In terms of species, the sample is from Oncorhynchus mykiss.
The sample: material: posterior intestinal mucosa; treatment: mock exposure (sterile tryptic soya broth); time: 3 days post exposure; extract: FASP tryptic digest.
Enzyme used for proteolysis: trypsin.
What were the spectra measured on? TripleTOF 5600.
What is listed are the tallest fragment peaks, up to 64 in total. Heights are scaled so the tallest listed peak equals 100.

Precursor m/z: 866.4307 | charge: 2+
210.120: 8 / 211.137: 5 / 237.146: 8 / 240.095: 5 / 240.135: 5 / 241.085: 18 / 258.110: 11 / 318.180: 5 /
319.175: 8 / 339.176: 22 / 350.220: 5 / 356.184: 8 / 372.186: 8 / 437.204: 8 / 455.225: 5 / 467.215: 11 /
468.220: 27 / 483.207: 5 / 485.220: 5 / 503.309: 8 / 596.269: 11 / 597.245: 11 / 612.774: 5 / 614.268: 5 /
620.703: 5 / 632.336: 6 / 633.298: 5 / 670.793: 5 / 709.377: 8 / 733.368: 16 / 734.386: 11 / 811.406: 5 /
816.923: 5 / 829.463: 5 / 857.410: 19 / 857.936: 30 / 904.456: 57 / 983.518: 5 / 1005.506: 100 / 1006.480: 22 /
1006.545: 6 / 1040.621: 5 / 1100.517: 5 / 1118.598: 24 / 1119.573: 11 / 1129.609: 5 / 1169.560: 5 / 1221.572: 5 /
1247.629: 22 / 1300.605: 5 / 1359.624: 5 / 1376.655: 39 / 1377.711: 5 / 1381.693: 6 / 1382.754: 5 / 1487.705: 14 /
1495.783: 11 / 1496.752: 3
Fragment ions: 1005.51 [y10], 904.46 [y9], 1376.66 [y13], 1118.60 [y11], 1247.63 [y12], 857.41 [parent-H2O++], 1487.71 [y14-NH3], 597.25 [b5-NH3], 258.11 [int(QE)], 596.27 [b5-H2O], 210.12 [b2-H2O], 319.18 [y3], 632.34 [y6], 614.27 [b5], 1100.52 [b10], 1300.61 [b12], 1359.62 [y13-NH3]
Proposed peptide: QVQEEITGNTEALSGR, 99%
Mods: none
Chemical formula: C70H118N22O29
Calculated monoisotopic mass: 1730.8435 Da
Error: +1.9 ppm
Intensity explained: 49%
Cleavages seen: 8 of 15
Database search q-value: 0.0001